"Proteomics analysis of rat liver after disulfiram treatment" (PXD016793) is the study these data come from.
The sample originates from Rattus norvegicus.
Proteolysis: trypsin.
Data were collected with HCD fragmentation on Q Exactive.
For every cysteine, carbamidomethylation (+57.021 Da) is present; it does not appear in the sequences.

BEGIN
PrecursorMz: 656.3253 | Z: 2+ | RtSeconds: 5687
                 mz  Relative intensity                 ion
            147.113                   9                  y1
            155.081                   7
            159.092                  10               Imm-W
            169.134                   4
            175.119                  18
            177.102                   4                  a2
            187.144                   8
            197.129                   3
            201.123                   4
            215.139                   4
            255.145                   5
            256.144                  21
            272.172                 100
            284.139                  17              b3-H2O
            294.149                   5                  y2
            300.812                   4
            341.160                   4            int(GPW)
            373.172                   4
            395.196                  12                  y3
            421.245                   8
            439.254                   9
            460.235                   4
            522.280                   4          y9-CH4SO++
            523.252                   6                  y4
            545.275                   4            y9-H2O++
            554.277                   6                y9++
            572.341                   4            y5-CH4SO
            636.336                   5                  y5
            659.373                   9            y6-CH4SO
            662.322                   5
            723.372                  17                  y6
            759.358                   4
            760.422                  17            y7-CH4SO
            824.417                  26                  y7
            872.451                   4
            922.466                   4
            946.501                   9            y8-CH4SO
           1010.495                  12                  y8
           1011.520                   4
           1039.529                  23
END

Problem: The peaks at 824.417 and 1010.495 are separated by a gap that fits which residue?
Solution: Difference 186.078, in line with tryptophan (W) (residue mass 186.079).

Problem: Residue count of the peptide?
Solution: 11 residues in total.

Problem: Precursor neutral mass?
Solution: By the relation M = (m/z − 1.00728) × 2, M is 1310.636 Da.

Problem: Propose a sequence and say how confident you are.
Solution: FGPWTSLQTM[Oxidation]K (confident)

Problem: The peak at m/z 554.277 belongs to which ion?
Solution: m/z: 554.277 | Ion: y9++ | Description: the last 9 residues (PWTSLQTMK), charge 2+

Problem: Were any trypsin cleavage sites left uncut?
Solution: No site was missed.